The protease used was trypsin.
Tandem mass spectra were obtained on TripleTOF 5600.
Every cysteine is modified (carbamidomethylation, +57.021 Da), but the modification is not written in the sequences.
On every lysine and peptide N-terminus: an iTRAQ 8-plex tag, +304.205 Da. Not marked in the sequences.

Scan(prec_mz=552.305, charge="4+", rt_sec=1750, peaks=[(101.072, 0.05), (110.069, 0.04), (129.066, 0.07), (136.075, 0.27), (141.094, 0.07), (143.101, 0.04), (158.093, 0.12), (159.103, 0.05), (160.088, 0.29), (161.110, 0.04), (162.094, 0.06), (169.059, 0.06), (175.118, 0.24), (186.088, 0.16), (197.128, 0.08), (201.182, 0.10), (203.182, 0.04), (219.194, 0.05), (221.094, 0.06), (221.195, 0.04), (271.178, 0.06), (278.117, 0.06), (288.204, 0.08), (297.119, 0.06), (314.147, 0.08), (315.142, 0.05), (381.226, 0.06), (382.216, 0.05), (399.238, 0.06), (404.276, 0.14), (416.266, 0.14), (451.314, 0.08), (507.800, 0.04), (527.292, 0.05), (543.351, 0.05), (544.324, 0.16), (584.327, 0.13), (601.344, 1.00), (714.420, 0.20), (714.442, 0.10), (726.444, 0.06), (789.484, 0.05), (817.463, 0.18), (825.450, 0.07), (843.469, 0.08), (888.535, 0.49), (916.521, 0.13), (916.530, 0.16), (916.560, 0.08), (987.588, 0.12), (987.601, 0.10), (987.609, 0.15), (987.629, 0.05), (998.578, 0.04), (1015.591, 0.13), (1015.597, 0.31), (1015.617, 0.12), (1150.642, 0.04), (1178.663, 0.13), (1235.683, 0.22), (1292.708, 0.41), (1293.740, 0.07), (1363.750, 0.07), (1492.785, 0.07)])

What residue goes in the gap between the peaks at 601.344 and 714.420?
The gap is 113.076, which matches leucine or isoleucine (L/I), residue mass 113.084.

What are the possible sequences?
VRPCVVYGGAEIGQQIR
P(correct): 99%
Other candidates: none

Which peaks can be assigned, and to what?
Imm-Q	101.072
int(GA)	129.066
Imm-Y	136.075
y1-NH3	158.093
y1	175.118
int(GQ)	186.088
int(YG)	221.094
y2-NH3	271.178
y2	288.204
int(GQQ)	314.147
y3-NH3	399.238
b1	404.276
y3	416.266
y4-NH3	527.292
b2-NH3	543.351
y4	544.324
y5	601.344
y6	714.420
b4	817.463
y7-H2O	825.450
y7	843.469
a5	888.535
b5	916.530
a6	987.601
b6-NH3	998.578
b6	1015.597
b7	1178.663
b8	1235.683
b9	1292.708
b10	1363.750
b11	1492.785

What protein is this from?
ATP-dependent RNA helicase DDX3X (Ddx3x, Q62167), residues 295 to 311.

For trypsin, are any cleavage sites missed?
No missed cleavages.

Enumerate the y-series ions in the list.
y1, y2, y3, y4, y5, y6 and y7.